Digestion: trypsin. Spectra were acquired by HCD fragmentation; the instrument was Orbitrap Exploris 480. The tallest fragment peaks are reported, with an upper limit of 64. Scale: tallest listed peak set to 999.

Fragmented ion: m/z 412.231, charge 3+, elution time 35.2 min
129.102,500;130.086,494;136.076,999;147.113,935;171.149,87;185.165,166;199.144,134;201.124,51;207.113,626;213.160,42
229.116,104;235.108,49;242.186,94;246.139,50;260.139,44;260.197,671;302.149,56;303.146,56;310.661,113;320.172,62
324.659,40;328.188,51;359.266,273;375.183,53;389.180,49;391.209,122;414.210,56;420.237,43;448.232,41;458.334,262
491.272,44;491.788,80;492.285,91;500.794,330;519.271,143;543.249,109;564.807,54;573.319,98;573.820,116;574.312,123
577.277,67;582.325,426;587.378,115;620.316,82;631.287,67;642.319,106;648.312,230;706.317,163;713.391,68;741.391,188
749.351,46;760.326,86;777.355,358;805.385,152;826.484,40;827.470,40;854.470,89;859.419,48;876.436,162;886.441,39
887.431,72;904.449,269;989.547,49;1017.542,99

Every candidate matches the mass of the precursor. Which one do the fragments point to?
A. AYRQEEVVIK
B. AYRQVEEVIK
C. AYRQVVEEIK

A, peptide AYRQEEVVIK. Totals of matched b and y ions: 15 for A, 10 for B and 8 for C.

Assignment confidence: 0.99
Peak labels:
147.113 y1
260.197 y2
359.266 y3
458.334 y4
587.378 y5
500.794 y8(2+)
582.325 y9(2+)
235.108 b2
391.209 b3
519.271 b4
260.139 b4(2+)
648.312 b5
324.659 b5(2+)
777.355 b6
389.180 b6(2+)
129.102 y1-18
130.086 y1-17
242.186 y2-18
491.788 y8-18(2+)
492.285 y8-17(2+)
573.319 y9-18(2+)
631.287 b5-17
760.326 b6-17
207.113 a2
491.272 a4
620.316 a5
171.149 int(VV-28)
185.165 int(VI-28)
199.144 int(VV)
201.124 int(EV-28)
213.160 int(VI)
229.116 int(EV)
320.172 int(YR)
328.188 int(EVV)
414.210 int(RQE)
448.232 int(YRQ)
543.249 int(RQEE)
577.277 int(YRQE)
136.076 imm Y
573.820 y9-18(2+) iso1